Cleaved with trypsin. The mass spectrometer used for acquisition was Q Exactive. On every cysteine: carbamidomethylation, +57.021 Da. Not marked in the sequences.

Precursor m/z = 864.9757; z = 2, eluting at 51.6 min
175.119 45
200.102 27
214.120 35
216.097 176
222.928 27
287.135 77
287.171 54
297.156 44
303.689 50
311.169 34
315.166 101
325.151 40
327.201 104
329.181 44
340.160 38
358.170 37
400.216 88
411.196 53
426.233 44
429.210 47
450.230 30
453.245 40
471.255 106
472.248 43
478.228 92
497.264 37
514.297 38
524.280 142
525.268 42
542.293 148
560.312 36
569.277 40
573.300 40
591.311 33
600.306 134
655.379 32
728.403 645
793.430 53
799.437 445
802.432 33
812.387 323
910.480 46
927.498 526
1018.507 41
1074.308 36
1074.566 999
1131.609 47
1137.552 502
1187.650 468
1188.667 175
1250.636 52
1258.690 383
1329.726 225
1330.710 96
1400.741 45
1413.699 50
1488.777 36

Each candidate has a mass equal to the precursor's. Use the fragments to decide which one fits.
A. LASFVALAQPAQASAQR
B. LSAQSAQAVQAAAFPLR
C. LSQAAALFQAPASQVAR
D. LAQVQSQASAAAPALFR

Answer: C (LSQAAALFQAPASQVAR).

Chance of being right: 0.99
Explained peaks:
- y10, 1074.566
- y7, 728.403
- y9, 927.498
- y11, 1187.650
- y8, 799.437
- y12, 1258.690
- y13, 1329.726
- internal-SQ, 216.097
- b6, 542.293
- b6-18, 524.280
- b5, 471.255
- internal-AAAL, 327.201
- internal-SQV, 315.166
- b4, 400.216
- internal-SQA, 287.135
- y9-17, 910.480
- y1, 175.119
- y14, 1400.741
- internal-QAP, 297.156
- b3, 329.181
- b6-17, 525.268
- b5-18, 453.245
- a6, 514.297
- internal-SQAA, 358.170
- y5, 560.312
- internal-AAA, 214.120
- b3-18, 311.169
- b8, 802.432
- b7, 655.379
- internal-QA, 200.102